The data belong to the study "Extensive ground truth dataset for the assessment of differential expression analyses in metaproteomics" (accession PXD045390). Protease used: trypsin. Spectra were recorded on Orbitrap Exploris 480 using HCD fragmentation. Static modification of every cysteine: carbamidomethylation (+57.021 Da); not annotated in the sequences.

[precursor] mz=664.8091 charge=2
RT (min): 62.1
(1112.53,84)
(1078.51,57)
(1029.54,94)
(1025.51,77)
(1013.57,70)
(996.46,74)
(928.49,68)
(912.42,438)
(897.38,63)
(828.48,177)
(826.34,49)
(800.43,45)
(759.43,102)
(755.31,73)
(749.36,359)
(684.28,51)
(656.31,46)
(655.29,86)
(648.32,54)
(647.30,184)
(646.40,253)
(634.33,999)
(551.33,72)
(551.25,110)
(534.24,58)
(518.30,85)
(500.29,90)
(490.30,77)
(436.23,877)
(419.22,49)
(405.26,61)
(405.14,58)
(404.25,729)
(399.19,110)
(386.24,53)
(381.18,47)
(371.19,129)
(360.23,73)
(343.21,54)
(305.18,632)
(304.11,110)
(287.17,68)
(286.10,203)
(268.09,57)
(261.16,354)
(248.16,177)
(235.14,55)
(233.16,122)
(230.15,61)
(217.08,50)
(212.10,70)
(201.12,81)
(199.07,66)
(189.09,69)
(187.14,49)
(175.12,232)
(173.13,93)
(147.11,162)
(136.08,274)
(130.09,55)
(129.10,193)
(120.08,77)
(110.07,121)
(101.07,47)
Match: ESSLYDPAYQR
Confidence: confident, 99%
Runners-up: none found
Monoisotopic mass: 1327.6044 Da
Precursor error: -0.6 ppm
Matched intensity: 32%
Order not shown by the fragments: E1-S2, P7-Q10
Interpreted peaks:
(1112.53,84) <y9+>
(1078.51,57) <?>
(1029.54,94) <?>
(1025.51,77) <y8+>
(1013.57,70) <?>
(996.46,74) <?>
(928.49,68) <?>
(912.42,438) <y7+>
(897.38,63) <?>
(828.48,177) <?>
(826.34,49) <?>
(800.43,45) <?>
(759.43,102) <?>
(755.31,73) <?>
(749.36,359) <y6+>
(684.28,51) <?>
(656.31,46) <?>
(655.29,86) <?>
(648.32,54) <?>
(647.30,184) <?>
(646.40,253) <?>
(634.33,999) <y5+>
(551.33,72) <?>
(551.25,110) <?>
(534.24,58) <?>
(518.30,85) <?>
(500.29,90) <?>
(490.30,77) <?>
(436.23,877) <?>
(419.22,49) <?>
(405.26,61) <?>
(405.14,58) <?>
(404.25,729) <?>
(399.19,110) <b4-H2O+>
(386.24,53) <?>
(381.18,47) <?>
(371.19,129) <?>
(360.23,73) <?>
(343.21,54) <?>
(305.18,632) <?>
(304.11,110) <b3+>
(287.17,68) <?>
(286.10,203) <b3-H2O+>
(268.09,57) <?>
(261.16,354) <?>
(248.16,177) <?>
(235.14,55) <?>
(233.16,122) <?>
(230.15,61) <?>
(217.08,50) <b2+>
(212.10,70) <?>
(201.12,81) <?>
(199.07,66) <b2-H2O+>
(189.09,69) <a2+>
(187.14,49) <?>
(175.12,232) <y1+>
(173.13,93) <?>
(147.11,162) <?>
(136.08,274) <imm. Y>
(130.09,55) <?>
(129.10,193) <?>
(120.08,77) <?>
(110.07,121) <?>
(101.07,47) <imm. Q>